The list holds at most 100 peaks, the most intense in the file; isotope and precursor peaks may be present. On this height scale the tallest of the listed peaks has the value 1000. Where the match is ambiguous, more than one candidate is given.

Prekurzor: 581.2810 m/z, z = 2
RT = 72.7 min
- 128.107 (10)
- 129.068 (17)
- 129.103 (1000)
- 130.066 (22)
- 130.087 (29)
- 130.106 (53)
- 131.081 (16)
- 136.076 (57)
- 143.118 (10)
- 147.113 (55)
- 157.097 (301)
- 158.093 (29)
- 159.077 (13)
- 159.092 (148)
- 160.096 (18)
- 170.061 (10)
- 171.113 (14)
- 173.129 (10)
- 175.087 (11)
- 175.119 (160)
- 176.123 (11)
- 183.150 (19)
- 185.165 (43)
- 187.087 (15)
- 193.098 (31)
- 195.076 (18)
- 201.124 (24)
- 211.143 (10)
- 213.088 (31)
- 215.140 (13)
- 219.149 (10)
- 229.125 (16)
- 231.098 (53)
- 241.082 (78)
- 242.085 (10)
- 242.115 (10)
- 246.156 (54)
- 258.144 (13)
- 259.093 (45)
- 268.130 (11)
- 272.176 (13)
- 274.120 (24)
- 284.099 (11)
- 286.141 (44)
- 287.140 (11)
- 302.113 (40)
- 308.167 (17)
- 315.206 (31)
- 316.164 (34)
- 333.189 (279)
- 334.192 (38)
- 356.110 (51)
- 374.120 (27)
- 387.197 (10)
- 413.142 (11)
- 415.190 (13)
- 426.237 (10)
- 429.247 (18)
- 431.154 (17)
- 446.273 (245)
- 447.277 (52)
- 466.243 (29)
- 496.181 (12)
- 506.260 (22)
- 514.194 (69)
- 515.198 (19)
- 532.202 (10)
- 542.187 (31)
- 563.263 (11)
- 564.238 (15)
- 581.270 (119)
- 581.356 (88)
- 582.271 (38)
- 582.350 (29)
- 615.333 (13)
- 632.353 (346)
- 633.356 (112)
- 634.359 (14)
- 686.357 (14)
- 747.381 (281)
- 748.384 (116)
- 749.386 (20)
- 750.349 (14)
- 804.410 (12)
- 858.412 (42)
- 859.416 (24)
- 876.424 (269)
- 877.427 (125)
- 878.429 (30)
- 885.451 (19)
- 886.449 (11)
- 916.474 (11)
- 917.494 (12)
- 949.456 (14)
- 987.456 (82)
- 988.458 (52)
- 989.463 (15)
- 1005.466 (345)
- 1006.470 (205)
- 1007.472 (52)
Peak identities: 175.119: y1 +R; 246.156: y2 +A; 333.189: y3 +S; 446.273: y4 +L; 632.353: y5 +W; 747.381: y6 +D; 876.424: y7 +E; 1005.466: y8 +E; 157.097: b2 +GV; 286.141: b3 +E; 158.093: y1-NH3; 316.164: y3-NH3; 429.247: y4-NH3; 308.167: y5-NH3++; 858.412: y7-H2O; 268.130: b3-H2O; 129.103: a2; 258.144: a3; 131.081: int. SA-CO; 159.077: int. SA; 173.129: int. LS-CO; 201.124: int. LS; 231.098: int. EE-CO; 241.082: int. EE-H2O; 259.093: int. EE; 274.120: int. DW-CO; 302.113: int. DW; 356.110: int. EED-H2O; 374.120: int. EED; 431.154: int. EDW; 159.092: imm. W; 130.106: a2 13C; 160.096: imm. W 13C; 176.123: y1 13C; 242.085: int. EE-H2O 13C; 334.192: y3 13C; 447.277: y4 13C; 633.356: y5 13C; 634.359: y5 13C2; 748.384: y6 13C; 749.386: y6 13C2; 859.416: y7-H2O 13C; 877.427: y7 13C; 878.429: y7 13C2; 1006.470: y8 13C; 1007.472: y8 13C2
Best hit: GVEEDWLSAR
Confidence in the match: almost certain
Elemental formula: C50H76N14O18
Intensity explained: 79%
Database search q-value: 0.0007
Protein: C-type lectin (767624, Q06FJ6)
Protein positions: 59-68
Organism: Bombyx mori
Order not fixed by the main ion series: G1-V2

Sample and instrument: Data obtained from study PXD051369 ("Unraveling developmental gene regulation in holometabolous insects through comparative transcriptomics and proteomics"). The specimen is from Bombyx mori. The sample: material: whole animal; time: pupa, day 3 post-pupation; stage: pupa. Protease for the digest: trypsin. How were the spectra acquired? On Orbitrap Exploris 480, using HCD.